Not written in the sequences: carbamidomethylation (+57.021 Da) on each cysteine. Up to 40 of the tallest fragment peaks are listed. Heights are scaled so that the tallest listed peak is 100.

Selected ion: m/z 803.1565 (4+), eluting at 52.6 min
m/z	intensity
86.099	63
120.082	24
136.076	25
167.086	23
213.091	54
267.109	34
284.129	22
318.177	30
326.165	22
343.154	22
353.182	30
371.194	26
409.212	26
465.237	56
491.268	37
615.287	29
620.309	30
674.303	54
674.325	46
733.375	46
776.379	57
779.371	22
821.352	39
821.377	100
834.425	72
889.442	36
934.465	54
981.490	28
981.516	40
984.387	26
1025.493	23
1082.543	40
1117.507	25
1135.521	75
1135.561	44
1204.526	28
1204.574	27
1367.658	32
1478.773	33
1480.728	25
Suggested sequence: ERVSSDFISNPSSVIIAPDLTFTLENMVK, probability 90%
PTMs: none; Elemental formula: C142H229N35O47S; Precursor mass error: -11.1 ppm; Explained intensity: 42%; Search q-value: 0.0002; Measured neutral mass: 3208.597 Da
Interpreted peaks:
- b7, 821.377
- b10, 1135.521
- y7, 834.425
- b8, 934.465
- b6, 674.303
- y8, 981.516
- y9, 1082.543
- y4, 491.268
- y13, 1478.773
- y5, 620.309
- internal-PSSV, 371.194
- y7-NH3++, 409.212
- b10-H2O, 1117.507
- imm F, 120.082

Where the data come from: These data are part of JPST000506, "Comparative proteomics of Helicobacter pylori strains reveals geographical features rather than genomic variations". Experimental condition: organism: Helicobacter pylori. Protease used: trypsin.